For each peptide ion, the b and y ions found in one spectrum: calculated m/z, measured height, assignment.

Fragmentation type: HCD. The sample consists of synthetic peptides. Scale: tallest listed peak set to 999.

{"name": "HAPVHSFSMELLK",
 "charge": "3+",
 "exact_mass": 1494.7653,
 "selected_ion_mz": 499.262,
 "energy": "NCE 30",
 "peaks": [[147.113,462,"y_1"],[209.103,784,"b_2"],[260.197,235,"y_2"],[271.645,659,"b_5(2+)"],[306.156,167,"b_3"],[315.161,392,"b_6(2+)"],[373.281,113,"y_3"],[388.696,71,"b_7(2+)"],[405.224,805,"b_4"],[432.212,236,"b_8(2+)"],[497.732,128,"b_9(2+)"],[502.324,65,"y_4"],[542.283,97,"b_5"],[546.281,231,"y_9(2+)"],[562.253,999,"b_10(2+)"],[595.816,46,"y_10(2+)"],[618.795,226,"b_11(2+)"],[629.315,15,"b_6"],[633.364,92,"y_5"],[644.342,188,"y_11(2+)"],[679.860,186,"y_12(2+)"],[720.396,329,"y_6"],[776.384,17,"b_7"],[867.464,243,"y_7"],[954.496,468,"y_8"],[1091.555,45,"y_9"],[1123.499,95,"b_10"],[1236.583,43,"b_11"]]}

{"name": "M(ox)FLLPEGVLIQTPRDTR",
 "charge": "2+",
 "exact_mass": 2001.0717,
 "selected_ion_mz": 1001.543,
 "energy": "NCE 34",
 "peaks": [[175.119,87,"y_1"],[276.167,999,"y_2"],[295.111,260,"b_2"],[391.194,22,"y_3"],[408.195,488,"b_3"],[521.279,37,"b_4"],[628.359,197,"y_11(2+)"],[644.347,49,"y_5"],[741.407,355,"y_13(2+)"],[797.949,69,"y_14(2+)"],[854.491,93,"y_15(2+)"],[873.454,60,"y_7"],[928.025,78,"y_16(2+)"],[986.538,36,"y_8"],[1099.622,53,"y_9"],[1255.712,56,"y_11"],[1384.754,16,"y_12"],[1481.807,285,"y_13"],[1594.891,44,"y_14"],[1707.975,15,"y_15"],[1726.920,72,"b_15"]]}

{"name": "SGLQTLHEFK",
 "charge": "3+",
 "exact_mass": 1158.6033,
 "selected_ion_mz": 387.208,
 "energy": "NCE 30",
 "peaks": [[145.061,581,"b_2"],[147.113,726,"y_1"],[258.145,114,"b_3"],[280.645,199,"y_4(2+)"],[294.181,604,"y_2"],[337.187,131,"y_5(2+)"],[387.711,767,"y_6(2+)"],[423.224,271,"y_3"],[433.722,85,"b_8(2+)"],[451.740,518,"y_7(2+)"],[508.282,515,"y_8(2+)"],[536.793,651,"y_9(2+)"],[560.283,845,"y_4"],[673.367,369,"y_5"],[774.414,999,"y_6"],[902.473,335,"y_7"]]}

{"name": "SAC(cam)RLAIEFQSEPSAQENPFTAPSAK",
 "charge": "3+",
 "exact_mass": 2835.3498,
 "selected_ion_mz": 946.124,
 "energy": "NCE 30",
 "peaks": [[147.113,78,"y_1"],[218.150,31,"y_2"],[305.182,26,"y_3"],[402.235,999,"y_4"],[409.724,37,"y_8(2+)"],[451.232,102,"b_8(2+)"],[473.272,317,"y_5"],[475.208,115,"b_4"],[524.766,43,"b_9(2+)"],[574.320,210,"y_6"],[588.292,90,"b_5"],[632.311,43,"b_11(2+)"],[659.329,275,"b_6"],[721.388,41,"y_7"],[722.857,563,"y_14(2+)"],[772.413,639,"b_7"],[818.441,624,"y_8"],[901.456,732,"b_8"],[932.484,344,"y_9"],[1048.524,348,"b_9"],[1061.526,253,"y_10"],[1176.583,213,"b_10"],[1189.585,156,"y_11"],[1260.622,125,"y_12"],[1263.615,128,"b_11"],[1347.654,88,"y_13"],[1392.658,666,"b_12"],[1444.707,534,"y_14"]]}

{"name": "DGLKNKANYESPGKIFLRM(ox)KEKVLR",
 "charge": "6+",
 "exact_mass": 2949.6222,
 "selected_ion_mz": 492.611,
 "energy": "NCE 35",
 "peaks": [[173.056,226,"b_2"],[175.119,999,"y_1"],[194.139,96,"y_3(2+)"],[258.187,82,"y_4(2+)"],[286.140,122,"b_3"],[288.203,885,"y_2"],[322.708,17,"y_5(2+)"],[328.690,40,"b_6(2+)"],[364.208,204,"b_7(2+)"],[387.271,700,"y_3"],[396.913,31,"y_9(3+)"],[414.235,64,"b_4"],[421.230,131,"b_8(2+)"],[445.936,177,"y_10(3+)"],[460.273,152,"y_7(2+)"],[483.631,362,"y_11(3+)"],[502.762,183,"b_9(2+)"],[515.366,249,"y_4"],[526.329,140,"y_12(3+)"],[528.278,229,"b_5"],[538.324,78,"y_8(2+)"],[539.286,98,"b_15(3+)"],[545.336,519,"y_13(3+)"],[567.283,141,"b_10(2+)"],[577.687,710,"y_14(3+)"],[588.309,36,"b_16(3+)"],[594.866,100,"y_9(2+)"],[606.698,374,"y_15(3+)"],[610.799,113,"b_11(2+)"],[644.409,156,"y_5"],[649.712,92,"y_16(3+)"],[656.373,69,"b_6"],[668.400,415,"y_10(2+)"],[704.066,58,"y_17(3+)"],[724.942,270,"y_11(2+)"],[727.410,57,"b_7"],[788.990,47,"y_12(2+)"],[817.500,149,"y_13(2+)"],[866.027,57,"y_14(2+)"]]}

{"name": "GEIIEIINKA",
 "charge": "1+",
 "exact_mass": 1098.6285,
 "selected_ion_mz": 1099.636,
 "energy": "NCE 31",
 "peaks": [[187.071,135,"b_2"],[218.150,109,"y_2"],[300.155,710,"b_3"],[332.193,225,"y_3"],[413.239,410,"b_4"],[445.277,173,"y_4"],[542.282,999,"b_5"],[558.361,117,"y_5"],[655.366,501,"b_6"],[687.404,74,"y_6"],[768.450,84,"b_7"],[800.488,35,"y_7"]]}

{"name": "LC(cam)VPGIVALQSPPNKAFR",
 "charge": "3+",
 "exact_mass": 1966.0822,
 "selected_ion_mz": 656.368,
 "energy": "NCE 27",
 "peaks": [[175.119,7,"y_1"],[274.122,346,"b_2"],[322.187,4,"y_2"],[373.190,116,"b_3"],[393.224,6,"y_3"],[415.238,12,"y_7(2+)"],[458.754,6,"y_8(2+)"],[521.319,2,"y_4"],[522.783,3,"y_9(2+)"],[527.265,2,"b_5"],[579.325,5,"y_10(2+)"],[614.844,15,"y_11(2+)"],[635.362,1,"y_5"],[640.349,7,"b_6"],[664.378,41,"y_12(2+)"],[720.920,8,"y_13(2+)"],[732.415,6,"y_6"],[739.417,3,"b_7"],[749.430,41,"y_14(2+)"],[797.957,999,"y_15(2+)"],[810.454,4,"b_8"],[829.468,67,"y_7"],[847.491,256,"y_16(2+)"],[916.500,51,"y_8"],[927.506,36,"y_17(2+)"],[1044.558,36,"y_9"],[1157.643,20,"y_10"],[1228.680,20,"y_11"],[1327.748,7,"y_12"],[1497.854,2,"y_14"]]}

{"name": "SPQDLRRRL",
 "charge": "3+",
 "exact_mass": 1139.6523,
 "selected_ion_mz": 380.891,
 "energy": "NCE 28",
 "peaks": [[132.102,12,"y_1"],[185.092,143,"b_2"],[222.656,20,"y_3(2+)"],[288.203,37,"y_2"],[300.706,202,"y_4(2+)"],[313.151,26,"b_3"],[357.248,999,"y_5(2+)"],[414.762,282,"y_6(2+)"],[427.236,18,"b_7(2+)"],[428.178,285,"b_4"],[444.304,17,"y_3"],[478.791,744,"y_7(2+)"],[505.286,46,"b_8(2+)"],[527.317,843,"y_8(2+)"]]}

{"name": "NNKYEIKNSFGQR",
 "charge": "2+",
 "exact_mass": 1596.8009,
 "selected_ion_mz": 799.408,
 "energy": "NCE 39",
 "peaks": [[175.119,375,"y_1"],[229.093,330,"b_2"],[303.178,47,"y_2"],[357.188,108,"b_3"],[360.199,173,"y_3"],[418.722,23,"y_7(2+)"],[507.267,161,"y_4"],[520.251,247,"b_4"],[594.299,329,"y_5"],[621.317,46,"y_10(2+)"],[648.323,40,"b_11(2+)"],[649.294,129,"b_5"],[685.365,71,"y_11(2+)"],[708.342,602,"y_6"],[836.437,804,"y_7"],[949.521,668,"y_8"],[1078.564,999,"y_9"],[1241.627,927,"y_10"],[1369.722,121,"y_11"]]}

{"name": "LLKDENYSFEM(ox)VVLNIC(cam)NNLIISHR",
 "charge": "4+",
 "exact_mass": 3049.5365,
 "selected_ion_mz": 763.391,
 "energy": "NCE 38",
 "peaks": [[175.119,525,"y_1"],[227.175,163,"b_2"],[312.178,177,"y_2"],[399.210,906,"y_3"],[470.297,86,"b_4"],[512.294,999,"y_4"],[555.777,23,"b_9(2+)"],[563.793,54,"y_9(2+)"],[599.340,77,"b_5"],[620.335,82,"y_10(2+)"],[625.378,739,"y_5"],[677.356,54,"y_11(2+)"],[693.816,33,"b_11(2+)"],[713.383,140,"b_6"],[733.898,75,"y_12(2+)"],[738.462,242,"y_6"],[783.433,35,"y_13(2+)"],[852.505,203,"y_7"],[876.446,104,"b_7"],[963.478,140,"b_8"],[966.548,379,"y_8"],[1110.547,136,"b_9"],[1126.579,591,"y_9"],[1239.663,187,"y_10"],[1353.706,212,"y_11"],[1386.625,40,"b_11"],[1466.790,117,"y_12"],[1565.858,32,"y_13"]]}

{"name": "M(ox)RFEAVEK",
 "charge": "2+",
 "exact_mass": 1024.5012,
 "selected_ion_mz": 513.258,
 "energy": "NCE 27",
 "peaks": [[147.113,828,"y_1"],[276.155,499,"y_2"],[326.150,48,"b_5(2+)"],[361.690,75,"y_6(2+)"],[375.224,63,"y_3"],[375.684,64,"b_6(2+)"],[440.205,78,"b_7(2+)"],[446.261,157,"y_4"],[580.255,234,"b_4"],[651.292,446,"b_5"],[722.372,188,"y_6"],[750.360,966,"b_6"],[879.403,999,"b_7"]]}

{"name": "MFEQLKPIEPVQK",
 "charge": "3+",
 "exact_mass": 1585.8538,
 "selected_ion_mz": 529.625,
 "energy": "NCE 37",
 "peaks": [[147.113,202,"y_1"],[236.150,33,"y_4(2+)"],[275.171,280,"y_2"],[279.116,225,"b_2"],[374.240,70,"y_3"],[405.740,120,"y_7(2+)"],[408.159,88,"b_3"],[469.787,49,"y_8(2+)"],[471.293,998,"y_4"],[536.217,49,"b_4"],[590.358,29,"y_10(2+)"],[600.335,182,"y_5"],[649.301,42,"b_5"],[654.880,71,"y_11(2+)"],[713.419,99,"y_6"],[728.414,99,"y_12(2+)"],[810.472,999,"y_7"],[938.567,205,"y_8"],[1051.651,77,"y_9"]]}